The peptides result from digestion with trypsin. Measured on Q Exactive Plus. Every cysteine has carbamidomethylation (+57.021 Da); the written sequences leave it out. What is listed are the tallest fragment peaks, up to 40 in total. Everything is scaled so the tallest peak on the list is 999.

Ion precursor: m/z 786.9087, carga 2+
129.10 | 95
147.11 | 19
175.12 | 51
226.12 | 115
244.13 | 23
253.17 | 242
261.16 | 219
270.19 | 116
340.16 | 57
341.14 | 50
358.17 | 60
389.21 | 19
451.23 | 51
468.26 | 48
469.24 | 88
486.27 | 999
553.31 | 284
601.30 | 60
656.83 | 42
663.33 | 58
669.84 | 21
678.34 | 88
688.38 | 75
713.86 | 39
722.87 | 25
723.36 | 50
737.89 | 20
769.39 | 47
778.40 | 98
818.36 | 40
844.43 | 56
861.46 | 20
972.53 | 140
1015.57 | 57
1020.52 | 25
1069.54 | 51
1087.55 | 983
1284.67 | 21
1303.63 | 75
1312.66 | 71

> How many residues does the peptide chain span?
It contains 13 residues.

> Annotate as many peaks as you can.
y1 +K 147.11; y2 +N 261.16; y3 +Q 389.21; y4 +P 486.27; y5 +D 601.30; y8 +QYK 1020.52; y11 +PAD 1303.63; b2 +IR 270.19; b5 +PAD 553.31; b7 +QY 844.43; b8 +K 972.53; b9 +D 1087.55; b11 +PQ 1312.66; b11^2 656.83; b12^2 +N 713.86; y1-H2O 129.10; y2-NH3 244.13; y4-H2O 468.26; y4-NH3 469.24; b2-NH3 253.17; b9-H2O 1069.54; a11 1284.67; p-NH3^2 778.40; internal PQ 226.12; internal PQN 340.16; internal DPQ 341.14

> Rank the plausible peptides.
- IRPADQYKDPQNK - confident

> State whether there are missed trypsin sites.
Uncut after K8; total 1.

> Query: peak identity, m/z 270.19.
The peak at m/z 270.19 is the ion b2, which here means the first 2 residues (IR), charge 1+.

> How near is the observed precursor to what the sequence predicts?
Theory gives m/z 786.9101; the error is then -1.8 ppm.